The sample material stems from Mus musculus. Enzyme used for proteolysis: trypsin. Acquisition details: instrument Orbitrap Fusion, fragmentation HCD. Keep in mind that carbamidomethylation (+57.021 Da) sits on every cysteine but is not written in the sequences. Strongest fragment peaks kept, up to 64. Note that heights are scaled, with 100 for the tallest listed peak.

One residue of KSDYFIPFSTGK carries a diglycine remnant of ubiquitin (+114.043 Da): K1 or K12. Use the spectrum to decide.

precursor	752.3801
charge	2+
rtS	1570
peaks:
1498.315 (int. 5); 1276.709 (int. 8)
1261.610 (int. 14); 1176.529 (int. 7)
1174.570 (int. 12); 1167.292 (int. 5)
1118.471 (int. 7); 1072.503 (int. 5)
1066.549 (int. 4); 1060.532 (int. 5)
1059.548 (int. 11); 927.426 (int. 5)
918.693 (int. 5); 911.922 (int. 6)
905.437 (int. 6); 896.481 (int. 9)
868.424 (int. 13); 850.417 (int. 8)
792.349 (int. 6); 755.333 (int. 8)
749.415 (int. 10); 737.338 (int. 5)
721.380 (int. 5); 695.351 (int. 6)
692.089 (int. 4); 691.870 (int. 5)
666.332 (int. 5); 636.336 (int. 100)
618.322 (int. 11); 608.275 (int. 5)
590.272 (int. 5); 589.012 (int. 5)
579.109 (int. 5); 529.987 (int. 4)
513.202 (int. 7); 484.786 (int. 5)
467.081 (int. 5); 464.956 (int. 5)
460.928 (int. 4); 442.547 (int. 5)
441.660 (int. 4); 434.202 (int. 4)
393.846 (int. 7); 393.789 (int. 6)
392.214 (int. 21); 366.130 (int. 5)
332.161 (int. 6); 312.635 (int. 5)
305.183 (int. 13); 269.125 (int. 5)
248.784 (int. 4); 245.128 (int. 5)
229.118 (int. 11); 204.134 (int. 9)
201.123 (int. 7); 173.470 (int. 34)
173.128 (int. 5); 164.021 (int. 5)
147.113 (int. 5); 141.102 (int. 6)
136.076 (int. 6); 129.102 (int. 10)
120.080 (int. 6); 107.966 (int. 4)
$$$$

The site is K1: K[GG]SDYFIPFSTGK. The ions y4 at 392.214, y6 at 636.336 and y11 at 1261.610 fit K1 and not K12.

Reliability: confident
Fragment assignments: 636.34 is y6 | 392.21 is y4 | 1261.61 is y11 | 868.42 is b6 | 305.18 is y3 | 1174.57 is y10 | 1059.55 is y9 | 618.32 is y6-H2O | 749.42 is y7 | 129.10 is y1-H2O | 204.13 is y2 | 896.48 is y8 | 850.42 is b6-H2O | 755.33 is b5 | 120.08 is immonium F | 332.16 is int. PFS | 136.08 is immonium Y | 245.13 is int. PF | 608.28 is b4 | 366.13 is int. SDY | 147.11 is y1 | 737.34 is b5-H2O